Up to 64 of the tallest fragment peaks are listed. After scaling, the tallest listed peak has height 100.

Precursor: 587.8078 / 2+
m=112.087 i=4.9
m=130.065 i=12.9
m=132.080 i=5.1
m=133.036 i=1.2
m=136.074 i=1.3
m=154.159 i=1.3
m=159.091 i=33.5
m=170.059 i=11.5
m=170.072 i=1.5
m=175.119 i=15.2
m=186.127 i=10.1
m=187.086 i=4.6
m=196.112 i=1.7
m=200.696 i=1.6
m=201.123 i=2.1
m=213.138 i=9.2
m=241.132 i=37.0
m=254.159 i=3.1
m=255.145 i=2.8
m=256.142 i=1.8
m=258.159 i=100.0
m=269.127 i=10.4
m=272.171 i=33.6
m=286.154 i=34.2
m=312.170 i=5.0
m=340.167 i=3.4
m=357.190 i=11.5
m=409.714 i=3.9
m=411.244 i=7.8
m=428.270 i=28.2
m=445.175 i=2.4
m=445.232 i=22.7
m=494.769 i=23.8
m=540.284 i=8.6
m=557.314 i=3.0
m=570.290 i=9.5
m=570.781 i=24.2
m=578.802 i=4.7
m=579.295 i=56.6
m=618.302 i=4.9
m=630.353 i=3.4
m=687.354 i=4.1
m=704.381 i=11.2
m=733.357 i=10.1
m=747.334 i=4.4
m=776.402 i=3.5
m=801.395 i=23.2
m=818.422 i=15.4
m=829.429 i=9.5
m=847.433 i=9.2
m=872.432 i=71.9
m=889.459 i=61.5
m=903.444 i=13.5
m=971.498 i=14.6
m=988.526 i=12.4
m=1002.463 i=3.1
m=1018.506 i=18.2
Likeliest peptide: WVANFERPR, near certain, 99%
Molecular formula: C54H79N17O13
Bond coverage: 8 of 8
Protein match: Cryptochrome-1 (CRY1, Q16526)
Residues: 230-238
Residues whose order the peaks leave open: none
Fragment annotation:
m=112.087 i=4.9 R-NH3 immonium
m=130.065 i=12.9 ?
m=132.080 i=5.1 ?
m=133.036 i=1.2 ?
m=136.074 i=1.3 ?
m=154.159 i=1.3 ?
m=159.091 i=33.5 W immonium
m=170.059 i=11.5 ?
m=170.072 i=1.5 ?
m=175.119 i=15.2 y(1)
m=186.127 i=10.1 ?
m=187.086 i=4.6 ?
m=196.112 i=1.7 ?
m=200.696 i=1.6 ?
m=201.123 i=2.1 ?
m=213.138 i=9.2 ?
m=241.132 i=37.0 ?
m=254.159 i=3.1 y(2)-H2O
m=255.145 i=2.8 y(2)-NH3
m=256.142 i=1.8 ?
m=258.159 i=100.0 a(2)
m=269.127 i=10.4 ?
m=272.171 i=33.6 y(2)
m=286.154 i=34.2 b(2)
m=312.170 i=5.0 ?
m=340.167 i=3.4 ?
m=357.190 i=11.5 b(3)
m=409.714 i=3.9 y(6)++
m=411.244 i=7.8 y(3)-NH3
m=428.270 i=28.2 y(3)
m=445.175 i=2.4 ?
m=445.232 i=22.7 y(7)++
m=494.769 i=23.8 y(8)++
m=540.284 i=8.6 y(4)-NH3
m=557.314 i=3.0 y(4)
m=570.290 i=9.5 ?
m=570.781 i=24.2 ?
m=578.802 i=4.7 p-H2O++
m=579.295 i=56.6 p-NH3++
m=618.302 i=4.9 b(5)
m=630.353 i=3.4 ?
m=687.354 i=4.1 y(5)-NH3
m=704.381 i=11.2 y(5)
m=733.357 i=10.1 ?
m=747.334 i=4.4 ?
m=776.402 i=3.5 ?
m=801.395 i=23.2 y(6)-NH3
m=818.422 i=15.4 y(6)
m=829.429 i=9.5 ?
m=847.433 i=9.2 ?
m=872.432 i=71.9 y(7)-NH3
m=889.459 i=61.5 y(7)
m=903.444 i=13.5 b(7)
m=971.498 i=14.6 y(8)-NH3
m=988.526 i=12.4 y(8)
m=1002.463 i=3.1 ?
m=1018.506 i=18.2 ?

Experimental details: The sample was prepared from Homo sapiens. Spectra were acquired by HCD fragmentation.